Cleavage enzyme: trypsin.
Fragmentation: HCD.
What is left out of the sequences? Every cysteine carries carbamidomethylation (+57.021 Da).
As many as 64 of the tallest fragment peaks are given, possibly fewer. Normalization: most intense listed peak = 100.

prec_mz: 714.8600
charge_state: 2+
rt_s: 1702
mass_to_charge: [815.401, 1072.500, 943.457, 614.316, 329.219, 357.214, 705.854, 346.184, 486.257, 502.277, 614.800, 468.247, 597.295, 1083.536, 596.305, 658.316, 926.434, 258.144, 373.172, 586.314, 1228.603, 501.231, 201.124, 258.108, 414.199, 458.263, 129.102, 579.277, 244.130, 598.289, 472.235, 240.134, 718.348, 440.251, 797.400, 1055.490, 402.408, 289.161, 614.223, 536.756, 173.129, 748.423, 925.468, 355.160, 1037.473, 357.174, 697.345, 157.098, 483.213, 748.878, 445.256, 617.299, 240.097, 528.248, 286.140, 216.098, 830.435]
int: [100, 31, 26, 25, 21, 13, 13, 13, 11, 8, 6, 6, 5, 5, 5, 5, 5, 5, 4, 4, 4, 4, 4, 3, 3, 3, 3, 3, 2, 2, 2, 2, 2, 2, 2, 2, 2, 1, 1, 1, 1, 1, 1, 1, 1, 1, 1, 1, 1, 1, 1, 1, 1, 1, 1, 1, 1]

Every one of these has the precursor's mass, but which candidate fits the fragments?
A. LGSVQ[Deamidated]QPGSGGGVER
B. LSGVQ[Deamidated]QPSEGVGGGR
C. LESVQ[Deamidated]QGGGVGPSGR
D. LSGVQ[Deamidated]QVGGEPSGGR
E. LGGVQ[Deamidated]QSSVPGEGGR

Candidate B. In terms of matched b and y ions, the counts are 11 for A, 19 for B, 1 for C, 14 for D and 2 for E.

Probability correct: 0.99
Annotation: y9 = 815.40; y11 = 1072.50; y10 = 943.46; b6 = 614.32; a4 = 329.22; b4 = 357.21; parent-18^2 = 705.85; y4 = 346.18; b5 = 486.26; y6 = 502.28; y13^2 = 614.80; b5-18 = 468.25; b11 = 1083.54; b6-18 = 596.31; y14^2 = 658.32; y10-17 = 926.43; b3 = 258.14; int(SGVQ[Deamidated]) = 373.17; y13 = 1228.60; b2 = 201.12; int(Q[Deamidated]Q) = 258.11; int(GVQ[Deamidated]Q) = 414.20; a5 = 458.26; int(GV-28) = 129.10; int(SGV) = 244.13; y10^2 = 472.24; b3-18 = 240.13; y8 = 718.35; y3 = 289.16; y11^2 = 536.76; a2 = 173.13; int(Q[Deamidated]QP) = 355.16; int(GV) = 157.10; y5 = 445.26; int(GVQ[Deamidated]) = 286.14